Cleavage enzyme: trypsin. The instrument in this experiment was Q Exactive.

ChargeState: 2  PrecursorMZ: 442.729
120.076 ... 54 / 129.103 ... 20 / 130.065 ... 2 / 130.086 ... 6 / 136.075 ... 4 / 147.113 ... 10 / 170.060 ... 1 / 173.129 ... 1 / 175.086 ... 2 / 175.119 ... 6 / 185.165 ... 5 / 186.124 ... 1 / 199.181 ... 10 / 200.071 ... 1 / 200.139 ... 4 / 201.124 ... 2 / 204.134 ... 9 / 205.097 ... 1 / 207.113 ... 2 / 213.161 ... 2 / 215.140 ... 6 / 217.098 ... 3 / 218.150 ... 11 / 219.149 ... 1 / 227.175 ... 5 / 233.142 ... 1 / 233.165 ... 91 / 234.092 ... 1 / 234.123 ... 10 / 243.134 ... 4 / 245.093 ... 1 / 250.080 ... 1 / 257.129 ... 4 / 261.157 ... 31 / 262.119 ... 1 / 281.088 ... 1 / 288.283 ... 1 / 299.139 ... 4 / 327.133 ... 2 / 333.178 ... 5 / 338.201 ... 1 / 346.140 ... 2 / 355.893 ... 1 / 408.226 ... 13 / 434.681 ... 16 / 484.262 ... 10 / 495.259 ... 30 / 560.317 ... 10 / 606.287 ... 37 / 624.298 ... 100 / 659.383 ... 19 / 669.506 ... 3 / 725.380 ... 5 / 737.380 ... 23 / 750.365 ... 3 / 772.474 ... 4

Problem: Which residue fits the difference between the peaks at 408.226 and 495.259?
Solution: With a residue mass of 87.032, serine (S) matches the gap of 87.033.

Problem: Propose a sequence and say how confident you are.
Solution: FIESFGGK
Estimated confidence: 0.99
Alternatives: none

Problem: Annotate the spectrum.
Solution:
147.113	y1 +K
204.134	y2 +G
408.226	y4 +FG
495.259	y5 +S
737.380	y7 +IE
261.157	b2 +FI
624.298	b5 +ESF
129.103	y1-H2O
130.086	y1-NH3
186.124	y2-H2O
606.287	b5-H2O
233.165	a2
205.097	internal FG
215.140	internal IE-CO
243.134	internal IE
262.119	internal FGG